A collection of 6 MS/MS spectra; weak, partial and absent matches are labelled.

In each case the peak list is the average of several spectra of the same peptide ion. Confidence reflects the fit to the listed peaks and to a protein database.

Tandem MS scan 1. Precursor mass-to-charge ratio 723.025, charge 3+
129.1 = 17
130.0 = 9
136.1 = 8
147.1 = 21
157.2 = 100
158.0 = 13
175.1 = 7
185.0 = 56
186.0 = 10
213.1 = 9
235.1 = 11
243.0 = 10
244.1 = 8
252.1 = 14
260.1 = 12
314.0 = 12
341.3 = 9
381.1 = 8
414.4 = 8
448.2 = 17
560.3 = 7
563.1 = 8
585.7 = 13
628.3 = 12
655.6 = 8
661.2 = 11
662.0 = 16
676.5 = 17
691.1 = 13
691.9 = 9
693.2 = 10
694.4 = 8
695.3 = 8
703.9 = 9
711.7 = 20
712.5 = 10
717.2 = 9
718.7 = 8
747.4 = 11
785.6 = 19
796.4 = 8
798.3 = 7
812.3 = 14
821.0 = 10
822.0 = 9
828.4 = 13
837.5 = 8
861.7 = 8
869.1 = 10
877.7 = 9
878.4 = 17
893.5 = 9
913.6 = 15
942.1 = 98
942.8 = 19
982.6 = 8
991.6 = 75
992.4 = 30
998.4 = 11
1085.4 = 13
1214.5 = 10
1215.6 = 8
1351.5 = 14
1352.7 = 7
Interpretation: AIVGAN[Deamidated]AFAHESGIHQDGMLK
Posterior probability: 0.99
Modifications: deamidation on N6
Peak labels:
  157.2 a2
  942.1 y18^2
  991.6 y19^2
  185.0 b2
  147.1 y1
  711.7 y13^2
  785.6 y14^2
  676.5 y12^2
  448.2 y4
  878.4 y16^2
  1351.5 y12
  1085.4 y10
  691.1 y6
  828.4 y7
  260.1 y2
  661.2 b14-H2O^2
  998.4 y9
  1214.5 y11
  243.0 y2-NH3
  821.0 y15^2
  563.1 y5
  1215.6 y11 M+1
  1352.7 y12 M+1
  798.3 b9-H2O

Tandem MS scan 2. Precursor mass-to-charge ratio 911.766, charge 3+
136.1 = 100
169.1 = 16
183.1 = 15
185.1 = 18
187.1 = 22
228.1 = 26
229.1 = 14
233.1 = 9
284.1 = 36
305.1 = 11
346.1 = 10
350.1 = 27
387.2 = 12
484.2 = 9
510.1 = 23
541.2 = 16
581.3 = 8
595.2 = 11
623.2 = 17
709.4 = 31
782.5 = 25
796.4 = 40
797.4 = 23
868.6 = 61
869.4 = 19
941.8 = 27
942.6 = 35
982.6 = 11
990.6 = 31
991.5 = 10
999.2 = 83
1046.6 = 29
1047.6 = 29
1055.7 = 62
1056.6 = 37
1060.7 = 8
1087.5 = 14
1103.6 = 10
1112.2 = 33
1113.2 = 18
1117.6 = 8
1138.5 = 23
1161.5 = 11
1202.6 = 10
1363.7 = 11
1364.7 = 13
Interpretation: DAYC[Carbamidomethyl]LLN[Deamidated]FGDSITTDHISPAGSIHK
Posterior probability: 0.99
Modifications: carbamidomethylation on C4 and deamidation on N7
Peak labels:
  136.1 immonium Y
  999.2 y19^2
  1055.7 y20^2
  868.6 y17^2
  796.4 y8
  284.1 y2
  1112.2 y21^2
  990.6 y19-H2O^2
  709.4 y7
  1046.6 y10
  941.8 y18^2
  350.1 b3
  782.5 y15^2
  510.1 b4
  797.4 y8 M+1
  187.1 b2
  623.2 b5
  169.1 b2-H2O
  541.2 y5
  1363.7 y13
  595.2 a5 or y6-NH3
  1161.5 y11
  1103.6 y21-H2O^2
  484.2 y4
  581.3 y11^2

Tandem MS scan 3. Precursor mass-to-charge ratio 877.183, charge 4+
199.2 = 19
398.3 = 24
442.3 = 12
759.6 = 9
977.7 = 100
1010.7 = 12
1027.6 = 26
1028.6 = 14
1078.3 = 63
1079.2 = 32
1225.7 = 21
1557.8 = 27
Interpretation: EILIEESNVQPVNSPVTVC[Carbamidomethyl]GDIHGQFHDLMK
Posterior probability: 0.60
Peak labels:
  977.7 y17^2
  1078.3 y19^2
  1557.8 y13
  1027.6 b9
  1225.7 y10
  1028.6 b9 M+1
  1010.7 b9-NH3

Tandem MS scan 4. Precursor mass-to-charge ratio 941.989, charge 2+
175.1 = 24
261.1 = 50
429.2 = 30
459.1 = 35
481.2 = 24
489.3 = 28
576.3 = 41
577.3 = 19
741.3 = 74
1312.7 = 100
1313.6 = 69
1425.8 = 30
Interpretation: AAWEIFTPLLHDIDGGK
Posterior probability: 0.90
Modifications: none
Peak labels:
  1312.7 y12
  741.3 y7
  1313.6 y12 M+1
  261.1 y3
  1425.8 y13
  489.3 y5

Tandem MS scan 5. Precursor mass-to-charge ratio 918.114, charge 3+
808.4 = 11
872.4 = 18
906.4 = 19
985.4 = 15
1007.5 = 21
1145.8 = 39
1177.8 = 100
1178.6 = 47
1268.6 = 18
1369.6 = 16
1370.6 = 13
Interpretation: ELGVPIVM[Oxidation]HDYLTGGFTANTTLSHY
Posterior probability: 0.60
Peak labels:
  1177.8 y21^2
  1007.5 y9
  906.4 y8
  872.4 y16-NH3^2 or y16-H2O^2
  1268.6 y12
  1369.6 y13
  1370.6 y13 M+1

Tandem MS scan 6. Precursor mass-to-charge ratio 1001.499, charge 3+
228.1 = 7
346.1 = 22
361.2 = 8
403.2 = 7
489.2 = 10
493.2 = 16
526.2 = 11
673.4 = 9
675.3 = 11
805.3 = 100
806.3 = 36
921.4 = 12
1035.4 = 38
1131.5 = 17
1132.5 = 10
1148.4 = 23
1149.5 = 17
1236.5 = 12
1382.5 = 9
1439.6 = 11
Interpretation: DLVM[Oxidation]LLFETALLTSGFSLDDPNTFGNR
Posterior probability: 0.90
Modifications: oxidation on M4
Peak labels:
  805.3 y7
  1035.4 y9
  806.3 y7 M+1
  1148.4 y10
  346.1 y3
  1131.5 b10-H2O or y10-NH3
  493.2 y4
  1439.6 y13
  489.2 b8^2
  673.4 a6
  1382.5 y12
  403.2 y7^2

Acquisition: Organism(s): Zea mays. These are HCD spectra. Fragment m/z values are accurate only to about 0.5.